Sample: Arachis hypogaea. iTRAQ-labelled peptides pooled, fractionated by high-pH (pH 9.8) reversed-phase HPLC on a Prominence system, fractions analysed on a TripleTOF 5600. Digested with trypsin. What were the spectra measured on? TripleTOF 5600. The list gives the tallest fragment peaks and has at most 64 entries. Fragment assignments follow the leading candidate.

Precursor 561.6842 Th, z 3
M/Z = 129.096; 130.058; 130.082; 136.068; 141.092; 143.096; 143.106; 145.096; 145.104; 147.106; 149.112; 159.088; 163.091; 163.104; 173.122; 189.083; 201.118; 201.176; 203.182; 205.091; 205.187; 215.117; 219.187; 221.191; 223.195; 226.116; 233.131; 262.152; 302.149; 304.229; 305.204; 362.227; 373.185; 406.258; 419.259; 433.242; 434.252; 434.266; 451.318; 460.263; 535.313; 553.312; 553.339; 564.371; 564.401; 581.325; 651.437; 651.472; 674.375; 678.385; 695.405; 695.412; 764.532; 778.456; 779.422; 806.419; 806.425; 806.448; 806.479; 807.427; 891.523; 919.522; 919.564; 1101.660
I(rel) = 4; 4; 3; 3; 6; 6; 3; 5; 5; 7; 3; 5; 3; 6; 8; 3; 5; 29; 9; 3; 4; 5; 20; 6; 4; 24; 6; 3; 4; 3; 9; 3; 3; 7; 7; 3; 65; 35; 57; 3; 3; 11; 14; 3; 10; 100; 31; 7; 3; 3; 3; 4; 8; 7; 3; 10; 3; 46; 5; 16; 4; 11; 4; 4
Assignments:
451.32 y1 +K(itraq8)
564.40 y2 +I
651.44 y3 +S
764.53 y4 +L
434.25 b1 +(itraq8)-E
581.33 b2 +F
678.39 b3 +P
806.43 b4 +Q
919.52 b5 +L
406.26 a1
553.34 a2
891.52 a5
Assignment: (itraq8)-EFPQLLSIK(itraq8) - 99%
Precursor error: +4.7 ppm
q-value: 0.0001
Protein: RmlD-like substrate binding domain-containing protein (Ahy_B05g079164, A0A444Z945)
Protein positions: 276-284
Organism: Arachis hypogaea
Observed mass: 1682.031 Da
Residues whose order the peaks leave open: none